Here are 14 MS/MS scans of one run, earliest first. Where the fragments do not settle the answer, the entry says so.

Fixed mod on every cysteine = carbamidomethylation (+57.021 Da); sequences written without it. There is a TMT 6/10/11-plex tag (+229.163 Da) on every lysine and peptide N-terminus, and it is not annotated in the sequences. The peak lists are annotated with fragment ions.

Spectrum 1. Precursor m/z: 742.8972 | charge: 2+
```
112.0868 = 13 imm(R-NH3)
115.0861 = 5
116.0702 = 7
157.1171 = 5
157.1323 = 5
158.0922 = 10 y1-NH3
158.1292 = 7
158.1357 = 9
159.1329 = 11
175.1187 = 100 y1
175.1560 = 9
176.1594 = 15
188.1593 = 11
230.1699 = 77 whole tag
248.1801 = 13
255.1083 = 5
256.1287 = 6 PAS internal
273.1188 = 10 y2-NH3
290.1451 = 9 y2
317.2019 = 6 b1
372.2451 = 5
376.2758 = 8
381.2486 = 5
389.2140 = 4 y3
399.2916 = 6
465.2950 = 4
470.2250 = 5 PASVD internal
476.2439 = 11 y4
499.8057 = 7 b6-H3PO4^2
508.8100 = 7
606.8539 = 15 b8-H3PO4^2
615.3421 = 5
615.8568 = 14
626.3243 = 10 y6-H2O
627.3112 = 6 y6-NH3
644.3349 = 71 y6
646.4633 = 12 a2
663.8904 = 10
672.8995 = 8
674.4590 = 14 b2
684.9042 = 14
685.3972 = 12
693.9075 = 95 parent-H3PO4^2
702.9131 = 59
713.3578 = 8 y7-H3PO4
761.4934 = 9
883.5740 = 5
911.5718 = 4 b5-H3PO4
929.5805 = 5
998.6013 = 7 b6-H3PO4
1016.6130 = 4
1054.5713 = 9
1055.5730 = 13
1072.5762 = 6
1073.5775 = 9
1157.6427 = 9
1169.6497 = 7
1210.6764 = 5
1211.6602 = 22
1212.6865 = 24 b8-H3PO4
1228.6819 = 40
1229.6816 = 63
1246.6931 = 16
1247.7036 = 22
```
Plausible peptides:
1. SKS[Phospho]PASVDR (medium, 75%)
2. SKSPAS[Phospho]VDR (very low, 25%)
The peaks do not settle the modification site.

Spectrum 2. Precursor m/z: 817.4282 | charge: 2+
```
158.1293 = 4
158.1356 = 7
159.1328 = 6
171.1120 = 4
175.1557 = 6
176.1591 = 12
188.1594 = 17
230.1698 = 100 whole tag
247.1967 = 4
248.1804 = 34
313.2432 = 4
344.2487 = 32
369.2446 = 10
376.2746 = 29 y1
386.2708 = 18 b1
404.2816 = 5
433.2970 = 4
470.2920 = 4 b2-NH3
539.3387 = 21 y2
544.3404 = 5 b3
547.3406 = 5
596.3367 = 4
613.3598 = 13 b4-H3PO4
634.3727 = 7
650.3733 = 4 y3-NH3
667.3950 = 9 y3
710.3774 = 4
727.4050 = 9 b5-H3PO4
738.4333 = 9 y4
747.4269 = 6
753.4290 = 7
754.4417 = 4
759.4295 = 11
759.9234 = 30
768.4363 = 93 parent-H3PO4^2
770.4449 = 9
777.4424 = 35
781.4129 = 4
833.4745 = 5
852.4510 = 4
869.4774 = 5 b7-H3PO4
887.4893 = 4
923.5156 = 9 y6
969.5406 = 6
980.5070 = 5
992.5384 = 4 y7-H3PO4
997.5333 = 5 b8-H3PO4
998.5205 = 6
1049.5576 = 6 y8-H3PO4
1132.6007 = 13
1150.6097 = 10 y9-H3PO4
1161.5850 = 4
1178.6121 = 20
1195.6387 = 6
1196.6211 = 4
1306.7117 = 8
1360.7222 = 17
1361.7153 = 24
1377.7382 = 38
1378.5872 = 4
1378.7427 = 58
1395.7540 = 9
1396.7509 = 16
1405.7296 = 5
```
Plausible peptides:
1. RTGS[Phospho]NAAQYK (high, 99%)

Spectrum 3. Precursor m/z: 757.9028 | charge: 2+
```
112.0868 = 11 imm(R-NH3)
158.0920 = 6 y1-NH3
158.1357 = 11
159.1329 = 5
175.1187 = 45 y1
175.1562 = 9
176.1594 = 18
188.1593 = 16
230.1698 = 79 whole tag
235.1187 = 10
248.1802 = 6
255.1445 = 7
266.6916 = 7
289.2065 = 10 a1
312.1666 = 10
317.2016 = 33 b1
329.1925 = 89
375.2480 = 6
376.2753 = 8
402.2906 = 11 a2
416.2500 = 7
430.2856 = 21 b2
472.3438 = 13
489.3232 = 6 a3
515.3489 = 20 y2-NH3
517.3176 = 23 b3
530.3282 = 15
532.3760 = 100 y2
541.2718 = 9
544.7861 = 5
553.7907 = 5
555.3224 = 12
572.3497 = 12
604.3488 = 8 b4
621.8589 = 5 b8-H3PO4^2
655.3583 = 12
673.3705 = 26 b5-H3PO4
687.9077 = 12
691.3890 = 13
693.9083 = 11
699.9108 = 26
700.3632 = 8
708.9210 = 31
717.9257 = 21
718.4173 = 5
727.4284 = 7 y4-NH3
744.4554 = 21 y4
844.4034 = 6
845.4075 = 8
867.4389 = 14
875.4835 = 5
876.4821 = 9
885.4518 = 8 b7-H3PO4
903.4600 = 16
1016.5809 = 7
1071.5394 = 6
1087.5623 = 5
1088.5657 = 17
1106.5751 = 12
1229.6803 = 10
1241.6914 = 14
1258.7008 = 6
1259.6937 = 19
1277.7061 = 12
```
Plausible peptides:
1. SLSSS[Phospho]PDKR (fairly high, 95%)

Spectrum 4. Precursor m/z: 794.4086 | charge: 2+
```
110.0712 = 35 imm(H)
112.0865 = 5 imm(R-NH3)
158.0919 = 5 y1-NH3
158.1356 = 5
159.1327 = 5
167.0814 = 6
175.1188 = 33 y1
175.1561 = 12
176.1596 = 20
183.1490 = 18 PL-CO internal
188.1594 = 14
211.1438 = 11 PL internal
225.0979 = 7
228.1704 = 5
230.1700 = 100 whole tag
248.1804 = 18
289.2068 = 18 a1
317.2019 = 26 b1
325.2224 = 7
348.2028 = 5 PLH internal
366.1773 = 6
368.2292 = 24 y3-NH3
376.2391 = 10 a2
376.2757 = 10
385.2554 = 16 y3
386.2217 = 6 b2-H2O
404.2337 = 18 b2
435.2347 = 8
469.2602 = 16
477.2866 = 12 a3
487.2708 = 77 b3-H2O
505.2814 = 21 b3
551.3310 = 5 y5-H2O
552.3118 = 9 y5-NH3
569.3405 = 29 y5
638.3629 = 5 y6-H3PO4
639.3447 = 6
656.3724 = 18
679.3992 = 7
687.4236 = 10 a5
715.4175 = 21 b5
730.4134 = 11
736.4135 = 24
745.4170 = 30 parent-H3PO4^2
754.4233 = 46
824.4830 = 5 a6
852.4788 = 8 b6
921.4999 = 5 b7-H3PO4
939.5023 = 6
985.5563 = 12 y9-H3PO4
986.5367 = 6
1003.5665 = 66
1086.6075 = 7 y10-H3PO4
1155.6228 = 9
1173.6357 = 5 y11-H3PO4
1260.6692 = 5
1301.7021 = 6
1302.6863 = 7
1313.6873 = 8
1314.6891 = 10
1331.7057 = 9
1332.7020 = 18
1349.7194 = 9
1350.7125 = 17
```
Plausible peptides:
1. SSTPLHS[Phospho]PSPIR (fairly high, 90%)
2. SSTPLHSPS[Phospho]PIR (very low, 5%)
The peaks do not settle the modification site.

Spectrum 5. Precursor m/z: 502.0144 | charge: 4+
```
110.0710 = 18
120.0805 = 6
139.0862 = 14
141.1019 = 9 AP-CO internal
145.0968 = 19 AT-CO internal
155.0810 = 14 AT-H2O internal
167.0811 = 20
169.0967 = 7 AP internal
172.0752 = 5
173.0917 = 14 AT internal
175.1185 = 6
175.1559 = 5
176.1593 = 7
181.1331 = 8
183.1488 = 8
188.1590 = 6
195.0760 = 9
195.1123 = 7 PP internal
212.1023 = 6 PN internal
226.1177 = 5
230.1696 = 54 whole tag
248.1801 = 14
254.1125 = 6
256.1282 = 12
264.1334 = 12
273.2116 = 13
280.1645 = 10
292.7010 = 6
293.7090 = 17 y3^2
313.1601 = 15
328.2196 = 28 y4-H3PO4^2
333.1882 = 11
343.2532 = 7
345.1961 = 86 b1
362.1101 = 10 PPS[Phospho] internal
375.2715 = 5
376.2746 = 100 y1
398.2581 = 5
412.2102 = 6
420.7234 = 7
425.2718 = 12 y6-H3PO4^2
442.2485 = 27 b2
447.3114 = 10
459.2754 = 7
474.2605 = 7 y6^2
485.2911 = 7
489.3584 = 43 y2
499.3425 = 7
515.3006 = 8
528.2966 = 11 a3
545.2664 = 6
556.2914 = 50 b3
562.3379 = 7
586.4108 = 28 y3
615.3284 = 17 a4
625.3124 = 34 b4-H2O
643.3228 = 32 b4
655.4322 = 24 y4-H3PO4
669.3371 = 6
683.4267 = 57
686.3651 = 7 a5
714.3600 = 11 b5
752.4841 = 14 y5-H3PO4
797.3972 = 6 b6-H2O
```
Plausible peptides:
1. DPNSATATAPPS[Phospho]PLK (high, 99%)

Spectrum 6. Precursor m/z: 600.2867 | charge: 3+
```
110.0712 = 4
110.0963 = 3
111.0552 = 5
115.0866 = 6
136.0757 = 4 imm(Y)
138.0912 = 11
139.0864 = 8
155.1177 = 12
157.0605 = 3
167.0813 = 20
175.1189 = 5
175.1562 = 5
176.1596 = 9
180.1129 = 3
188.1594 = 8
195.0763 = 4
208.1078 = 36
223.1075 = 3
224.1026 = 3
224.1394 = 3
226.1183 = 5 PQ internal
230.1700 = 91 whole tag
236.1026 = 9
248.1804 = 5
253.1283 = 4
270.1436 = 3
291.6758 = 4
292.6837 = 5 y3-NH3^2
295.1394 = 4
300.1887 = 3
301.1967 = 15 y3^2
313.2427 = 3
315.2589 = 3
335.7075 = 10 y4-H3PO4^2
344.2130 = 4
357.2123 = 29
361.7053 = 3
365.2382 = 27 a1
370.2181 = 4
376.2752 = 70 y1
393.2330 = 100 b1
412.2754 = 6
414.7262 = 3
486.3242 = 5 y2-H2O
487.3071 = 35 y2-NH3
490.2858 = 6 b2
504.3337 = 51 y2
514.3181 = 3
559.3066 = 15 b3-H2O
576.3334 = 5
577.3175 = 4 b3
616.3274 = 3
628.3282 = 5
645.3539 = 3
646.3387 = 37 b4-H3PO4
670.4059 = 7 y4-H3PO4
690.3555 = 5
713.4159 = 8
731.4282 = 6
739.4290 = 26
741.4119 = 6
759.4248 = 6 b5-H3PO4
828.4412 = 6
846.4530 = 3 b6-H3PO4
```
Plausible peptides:
1. YPSS[Phospho]ISSS[Phospho]PQK (low, 60%)
2. YPSSIS[Phospho]SS[Phospho]PQK (very low, 15%)
3. YPSSISS[Phospho]S[Phospho]PQK (very low, 10%)
The peaks do not settle the modification site.

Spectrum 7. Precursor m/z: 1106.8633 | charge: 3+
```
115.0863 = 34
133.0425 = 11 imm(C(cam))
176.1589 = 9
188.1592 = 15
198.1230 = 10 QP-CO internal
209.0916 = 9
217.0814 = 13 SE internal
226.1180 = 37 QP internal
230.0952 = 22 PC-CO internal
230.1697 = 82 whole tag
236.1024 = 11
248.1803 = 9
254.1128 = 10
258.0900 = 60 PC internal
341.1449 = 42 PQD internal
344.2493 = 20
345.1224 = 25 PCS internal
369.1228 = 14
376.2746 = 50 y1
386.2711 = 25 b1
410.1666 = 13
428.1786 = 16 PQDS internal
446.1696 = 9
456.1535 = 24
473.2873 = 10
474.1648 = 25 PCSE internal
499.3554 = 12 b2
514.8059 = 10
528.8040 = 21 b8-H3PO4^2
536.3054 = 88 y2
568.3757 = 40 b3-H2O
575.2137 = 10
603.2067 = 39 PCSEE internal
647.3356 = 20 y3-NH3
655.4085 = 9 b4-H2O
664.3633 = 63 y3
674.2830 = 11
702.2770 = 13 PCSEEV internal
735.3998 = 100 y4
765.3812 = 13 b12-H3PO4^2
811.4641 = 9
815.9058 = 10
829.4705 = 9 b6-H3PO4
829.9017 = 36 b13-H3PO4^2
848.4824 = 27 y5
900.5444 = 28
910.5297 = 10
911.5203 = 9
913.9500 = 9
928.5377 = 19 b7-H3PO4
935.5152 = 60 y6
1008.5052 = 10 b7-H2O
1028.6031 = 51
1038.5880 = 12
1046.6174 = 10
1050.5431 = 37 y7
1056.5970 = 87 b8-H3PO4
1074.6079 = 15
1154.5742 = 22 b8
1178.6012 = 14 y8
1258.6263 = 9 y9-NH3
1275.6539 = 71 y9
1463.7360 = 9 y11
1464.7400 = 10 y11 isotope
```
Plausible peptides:
1. RISSS[Phospho]SVQPCSEEVSTPQDSLAQCK (very low, 35%)
2. RIS[Phospho]SSSVQPCSEEVSTPQDSLAQCK (very low, 25%)
3. RISS[Phospho]SSVQPCSEEVSTPQDSLAQCK (very low, 20%)
4. RISSSS[Phospho]VQPCSEEVSTPQDSLAQCK (very low, 15%)
The peaks do not settle the modification site.

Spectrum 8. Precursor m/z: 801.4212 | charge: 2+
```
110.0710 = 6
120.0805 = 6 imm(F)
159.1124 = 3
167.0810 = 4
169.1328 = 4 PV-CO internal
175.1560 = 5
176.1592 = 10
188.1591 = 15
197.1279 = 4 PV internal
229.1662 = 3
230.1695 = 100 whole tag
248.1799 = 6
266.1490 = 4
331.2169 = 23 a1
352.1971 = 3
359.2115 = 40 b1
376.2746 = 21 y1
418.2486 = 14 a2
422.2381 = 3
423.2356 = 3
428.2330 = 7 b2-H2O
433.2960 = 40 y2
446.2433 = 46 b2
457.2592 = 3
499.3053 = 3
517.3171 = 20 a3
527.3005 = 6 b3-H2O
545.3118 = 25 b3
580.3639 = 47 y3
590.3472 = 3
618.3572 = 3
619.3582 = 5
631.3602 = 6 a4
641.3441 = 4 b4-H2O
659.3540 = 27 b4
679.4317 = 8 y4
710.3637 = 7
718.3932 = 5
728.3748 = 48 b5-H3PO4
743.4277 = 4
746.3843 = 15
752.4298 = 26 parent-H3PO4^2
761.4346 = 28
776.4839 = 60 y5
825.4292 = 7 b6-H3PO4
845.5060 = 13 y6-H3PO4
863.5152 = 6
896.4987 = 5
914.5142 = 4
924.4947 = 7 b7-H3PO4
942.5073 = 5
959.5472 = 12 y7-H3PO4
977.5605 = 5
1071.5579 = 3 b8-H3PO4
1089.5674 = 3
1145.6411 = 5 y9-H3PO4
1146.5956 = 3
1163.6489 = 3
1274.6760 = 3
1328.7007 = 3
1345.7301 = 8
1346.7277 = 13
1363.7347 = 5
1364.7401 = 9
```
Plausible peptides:
1. ESVNS[Phospho]PVFGK (high, 99%)

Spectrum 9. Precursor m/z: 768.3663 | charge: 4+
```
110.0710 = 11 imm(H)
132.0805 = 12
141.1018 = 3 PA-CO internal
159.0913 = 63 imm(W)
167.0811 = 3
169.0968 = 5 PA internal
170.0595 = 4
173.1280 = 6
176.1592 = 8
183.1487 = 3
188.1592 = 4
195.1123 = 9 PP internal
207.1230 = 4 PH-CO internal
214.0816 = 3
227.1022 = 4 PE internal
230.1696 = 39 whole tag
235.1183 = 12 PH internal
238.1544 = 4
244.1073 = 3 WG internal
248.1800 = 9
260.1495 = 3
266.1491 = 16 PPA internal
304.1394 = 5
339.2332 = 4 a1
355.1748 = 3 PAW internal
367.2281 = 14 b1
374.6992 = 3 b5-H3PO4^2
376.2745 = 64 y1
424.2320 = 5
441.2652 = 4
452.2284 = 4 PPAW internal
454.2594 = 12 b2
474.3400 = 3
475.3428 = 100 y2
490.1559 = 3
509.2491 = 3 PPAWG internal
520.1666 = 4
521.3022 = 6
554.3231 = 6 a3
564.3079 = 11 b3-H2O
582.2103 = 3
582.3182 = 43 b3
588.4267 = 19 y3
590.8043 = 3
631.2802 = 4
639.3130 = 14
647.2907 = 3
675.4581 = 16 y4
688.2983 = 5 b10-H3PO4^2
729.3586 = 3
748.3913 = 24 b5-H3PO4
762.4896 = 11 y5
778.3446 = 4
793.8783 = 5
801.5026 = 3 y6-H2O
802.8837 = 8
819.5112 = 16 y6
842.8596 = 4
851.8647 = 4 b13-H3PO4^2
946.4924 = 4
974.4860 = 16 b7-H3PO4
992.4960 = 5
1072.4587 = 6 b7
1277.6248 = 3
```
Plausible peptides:
1. HSQPS[Phospho]PEPHS[Phospho]PTEPPAWGSSIVK (high, 98%)

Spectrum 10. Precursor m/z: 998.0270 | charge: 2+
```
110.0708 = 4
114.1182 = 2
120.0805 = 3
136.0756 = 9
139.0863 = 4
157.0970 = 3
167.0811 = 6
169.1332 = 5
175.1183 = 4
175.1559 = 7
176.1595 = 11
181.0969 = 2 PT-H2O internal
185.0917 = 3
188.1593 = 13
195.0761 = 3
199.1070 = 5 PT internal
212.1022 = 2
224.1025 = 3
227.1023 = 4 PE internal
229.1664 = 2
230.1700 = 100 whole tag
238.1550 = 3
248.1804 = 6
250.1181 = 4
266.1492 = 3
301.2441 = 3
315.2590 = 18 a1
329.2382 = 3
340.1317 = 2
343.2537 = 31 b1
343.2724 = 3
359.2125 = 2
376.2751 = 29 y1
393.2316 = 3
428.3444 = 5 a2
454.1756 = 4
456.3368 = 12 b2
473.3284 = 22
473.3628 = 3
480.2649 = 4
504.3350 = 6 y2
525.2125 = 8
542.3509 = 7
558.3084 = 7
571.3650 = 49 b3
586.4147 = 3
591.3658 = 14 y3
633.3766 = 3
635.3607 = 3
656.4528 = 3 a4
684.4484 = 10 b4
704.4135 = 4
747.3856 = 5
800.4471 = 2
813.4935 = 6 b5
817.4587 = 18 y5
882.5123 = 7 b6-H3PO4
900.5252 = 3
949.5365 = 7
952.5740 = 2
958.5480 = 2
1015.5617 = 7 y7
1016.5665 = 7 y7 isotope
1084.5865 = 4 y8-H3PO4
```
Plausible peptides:
1. LIDLES[Phospho]PTPESQK (fairly high, 90%)
2. LIDLESPT[Phospho]PESQK (very low, 5%)
The peaks do not settle the modification site.

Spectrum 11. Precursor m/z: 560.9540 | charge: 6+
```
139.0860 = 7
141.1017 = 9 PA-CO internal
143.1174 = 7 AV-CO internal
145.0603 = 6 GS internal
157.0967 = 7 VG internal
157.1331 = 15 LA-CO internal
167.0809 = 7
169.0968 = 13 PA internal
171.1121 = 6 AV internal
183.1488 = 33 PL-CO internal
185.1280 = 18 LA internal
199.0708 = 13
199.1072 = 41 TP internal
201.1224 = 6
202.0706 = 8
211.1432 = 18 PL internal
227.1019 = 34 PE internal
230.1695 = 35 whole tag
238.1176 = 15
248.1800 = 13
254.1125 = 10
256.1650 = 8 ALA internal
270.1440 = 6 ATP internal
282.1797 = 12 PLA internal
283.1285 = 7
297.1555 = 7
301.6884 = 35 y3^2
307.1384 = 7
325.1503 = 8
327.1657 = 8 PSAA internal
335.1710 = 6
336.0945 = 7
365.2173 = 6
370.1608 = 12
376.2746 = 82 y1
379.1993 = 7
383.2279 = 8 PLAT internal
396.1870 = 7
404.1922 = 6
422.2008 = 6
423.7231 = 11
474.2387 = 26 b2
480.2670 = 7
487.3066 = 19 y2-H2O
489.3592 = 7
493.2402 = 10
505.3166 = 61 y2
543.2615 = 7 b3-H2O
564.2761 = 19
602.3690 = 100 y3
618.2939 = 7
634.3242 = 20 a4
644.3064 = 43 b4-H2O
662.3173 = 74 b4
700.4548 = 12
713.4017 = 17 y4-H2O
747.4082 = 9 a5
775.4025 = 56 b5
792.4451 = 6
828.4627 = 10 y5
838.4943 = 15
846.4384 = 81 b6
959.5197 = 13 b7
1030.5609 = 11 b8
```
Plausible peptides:
1. EDSTLALAVGSES[Phospho]PLATPASPSAAPEPEK (very low, 35%)
2. EDSTLALAVGSESPLAT[Phospho]PASPSAAPEPEK (very low, 20%)
3. EDSTLALAVGSESPLATPAS[Phospho]PSAAPEPEK (very low, 15%)
4. EDSTLALAVGS[Phospho]ESPLATPASPSAAPEPEK (very low, 15%)
The peaks do not settle the modification site.

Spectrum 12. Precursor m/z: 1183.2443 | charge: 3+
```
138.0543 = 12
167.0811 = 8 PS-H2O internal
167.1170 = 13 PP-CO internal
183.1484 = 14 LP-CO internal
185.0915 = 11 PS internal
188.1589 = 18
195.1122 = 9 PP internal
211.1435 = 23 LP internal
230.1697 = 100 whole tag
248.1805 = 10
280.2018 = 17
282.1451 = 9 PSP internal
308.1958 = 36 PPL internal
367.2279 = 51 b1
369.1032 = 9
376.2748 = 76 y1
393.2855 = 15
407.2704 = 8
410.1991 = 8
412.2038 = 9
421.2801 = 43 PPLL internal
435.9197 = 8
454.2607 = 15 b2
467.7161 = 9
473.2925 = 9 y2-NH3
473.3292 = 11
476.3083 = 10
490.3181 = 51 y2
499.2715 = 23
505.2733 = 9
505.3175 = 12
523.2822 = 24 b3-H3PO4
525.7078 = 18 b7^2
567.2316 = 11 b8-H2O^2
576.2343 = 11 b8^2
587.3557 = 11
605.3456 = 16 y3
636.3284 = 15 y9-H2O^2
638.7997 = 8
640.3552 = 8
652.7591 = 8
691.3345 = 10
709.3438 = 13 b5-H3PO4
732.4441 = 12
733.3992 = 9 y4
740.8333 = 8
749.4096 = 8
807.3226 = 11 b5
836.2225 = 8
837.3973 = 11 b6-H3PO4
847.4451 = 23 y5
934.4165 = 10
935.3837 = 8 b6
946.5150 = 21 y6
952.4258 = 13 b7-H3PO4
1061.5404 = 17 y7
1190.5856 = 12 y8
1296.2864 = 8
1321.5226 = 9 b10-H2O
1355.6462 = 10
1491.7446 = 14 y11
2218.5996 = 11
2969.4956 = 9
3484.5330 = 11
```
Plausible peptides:
1. HSS[Phospho]GEQDTSTLPSPPLLTTVEDVNQDNK (fairly high, 95%)

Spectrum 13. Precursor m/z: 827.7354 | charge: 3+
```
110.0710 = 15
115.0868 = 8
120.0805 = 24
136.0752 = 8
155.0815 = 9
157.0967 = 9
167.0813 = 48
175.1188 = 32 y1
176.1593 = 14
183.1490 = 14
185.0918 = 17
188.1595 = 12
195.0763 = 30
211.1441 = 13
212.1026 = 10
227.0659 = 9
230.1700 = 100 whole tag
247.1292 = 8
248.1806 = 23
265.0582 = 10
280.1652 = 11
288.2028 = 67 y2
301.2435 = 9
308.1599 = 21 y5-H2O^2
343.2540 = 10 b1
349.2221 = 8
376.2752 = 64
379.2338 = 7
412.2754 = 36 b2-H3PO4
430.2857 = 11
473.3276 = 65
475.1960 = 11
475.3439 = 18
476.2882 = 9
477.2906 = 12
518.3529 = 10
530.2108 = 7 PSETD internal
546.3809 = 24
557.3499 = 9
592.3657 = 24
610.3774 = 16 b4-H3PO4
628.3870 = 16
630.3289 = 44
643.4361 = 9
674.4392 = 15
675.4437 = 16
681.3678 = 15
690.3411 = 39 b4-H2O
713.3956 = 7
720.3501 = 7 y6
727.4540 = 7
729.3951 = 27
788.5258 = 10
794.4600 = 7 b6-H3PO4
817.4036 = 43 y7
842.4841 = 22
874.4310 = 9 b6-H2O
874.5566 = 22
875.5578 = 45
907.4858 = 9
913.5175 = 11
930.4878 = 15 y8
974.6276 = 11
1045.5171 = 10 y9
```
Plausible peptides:
1. LS[Phospho]PTPSMQDGLDLPSETDLR (low, 55%)
2. LSPTPS[Phospho]MQDGLDLPSETDLR (very low, 25%)
3. LSPT[Phospho]PSMQDGLDLPSETDLR (very low, 10%)
The peaks do not settle the modification site.

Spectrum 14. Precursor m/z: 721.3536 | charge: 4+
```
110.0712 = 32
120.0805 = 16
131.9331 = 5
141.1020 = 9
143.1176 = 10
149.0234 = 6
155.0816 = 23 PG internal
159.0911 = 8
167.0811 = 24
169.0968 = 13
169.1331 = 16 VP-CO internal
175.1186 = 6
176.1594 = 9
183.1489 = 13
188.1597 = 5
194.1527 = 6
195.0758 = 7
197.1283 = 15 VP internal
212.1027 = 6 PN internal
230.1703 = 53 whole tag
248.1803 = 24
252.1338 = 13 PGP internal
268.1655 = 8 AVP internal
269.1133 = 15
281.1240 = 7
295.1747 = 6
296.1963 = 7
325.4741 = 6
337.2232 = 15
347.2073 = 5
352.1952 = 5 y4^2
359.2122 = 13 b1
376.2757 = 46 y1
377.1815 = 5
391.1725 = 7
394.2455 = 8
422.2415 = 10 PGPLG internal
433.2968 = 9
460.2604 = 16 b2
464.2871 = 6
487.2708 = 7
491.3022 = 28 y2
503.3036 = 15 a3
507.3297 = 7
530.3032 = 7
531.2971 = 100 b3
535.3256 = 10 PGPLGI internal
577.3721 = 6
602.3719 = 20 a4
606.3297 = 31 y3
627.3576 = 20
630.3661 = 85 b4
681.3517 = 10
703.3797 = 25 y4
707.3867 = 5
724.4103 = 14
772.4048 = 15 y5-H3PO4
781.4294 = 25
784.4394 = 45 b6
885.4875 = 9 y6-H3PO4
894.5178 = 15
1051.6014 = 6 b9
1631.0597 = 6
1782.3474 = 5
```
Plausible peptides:
1. ETAVPGPLGIEDIS[Phospho]PNLS[Phospho]PDDK (high, 99%)

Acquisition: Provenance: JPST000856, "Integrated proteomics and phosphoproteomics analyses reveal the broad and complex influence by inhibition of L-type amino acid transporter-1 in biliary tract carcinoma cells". The sample comes from Homo sapiens. Recorded for this sample: strain: KKU-100; material: biliary tract cancer cells; extract: IMAC phosphopeptide enrichment. Digestion protease: trypsin. Measurements were performed with Q Exactive as the instrument.